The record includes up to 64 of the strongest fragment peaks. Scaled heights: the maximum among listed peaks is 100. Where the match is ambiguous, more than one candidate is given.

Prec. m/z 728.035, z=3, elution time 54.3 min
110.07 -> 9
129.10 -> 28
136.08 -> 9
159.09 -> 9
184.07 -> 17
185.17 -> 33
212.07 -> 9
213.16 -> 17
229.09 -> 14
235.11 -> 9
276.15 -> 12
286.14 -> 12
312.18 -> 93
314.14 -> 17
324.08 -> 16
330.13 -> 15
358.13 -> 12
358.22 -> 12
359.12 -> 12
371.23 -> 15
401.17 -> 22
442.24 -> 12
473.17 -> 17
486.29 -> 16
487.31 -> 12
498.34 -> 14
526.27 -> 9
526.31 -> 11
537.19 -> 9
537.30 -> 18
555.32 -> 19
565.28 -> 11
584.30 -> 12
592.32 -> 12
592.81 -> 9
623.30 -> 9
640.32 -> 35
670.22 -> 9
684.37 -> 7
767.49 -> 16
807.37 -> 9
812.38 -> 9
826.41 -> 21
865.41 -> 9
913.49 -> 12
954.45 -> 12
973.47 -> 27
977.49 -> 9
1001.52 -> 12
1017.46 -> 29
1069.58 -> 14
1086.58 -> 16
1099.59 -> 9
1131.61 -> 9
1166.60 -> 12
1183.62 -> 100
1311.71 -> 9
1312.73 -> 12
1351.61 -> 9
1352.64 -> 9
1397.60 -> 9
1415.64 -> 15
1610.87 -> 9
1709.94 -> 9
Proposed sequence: NNEDVDAIKPLFSVNVDHR, 99%
PTMs: none; Calculated monoisotopic mass: 2181.0814 Da; Explained intensity: 46%; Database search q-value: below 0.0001; Observed mass: 2181.083 Da
Marked peaks: 1183.62 y10+, 312.18 y2+, 640.32 y5+, 973.47 y8+, 401.17 internal DVDA, 826.41 y7+, 473.17 b4+, 1086.58 y9+, 330.13 internal DVD, 229.09 b2+, 592.32 y10++, 358.13 b3+, 359.12 internal NED, 1166.60 y10-NH3+, 526.27 y4+, 977.49 y17++, 110.07 Imm-H, 623.30 y5-NH3+, 670.22 b6-NH3+, 1311.71 y11+, 1610.87 y14+, 1709.94 y15+

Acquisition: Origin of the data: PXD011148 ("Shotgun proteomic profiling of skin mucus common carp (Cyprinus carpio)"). Sample organism: Cyprinus carpio. Conditions of this sample: material: skin mucus; treatment: Ichthyophthirius multifiliis exposure by cohabitation; time: 1 day post-exposure; group: exposed 1 day. Digestion of the proteins employed trypsin. Which instrument? TripleTOF 5600.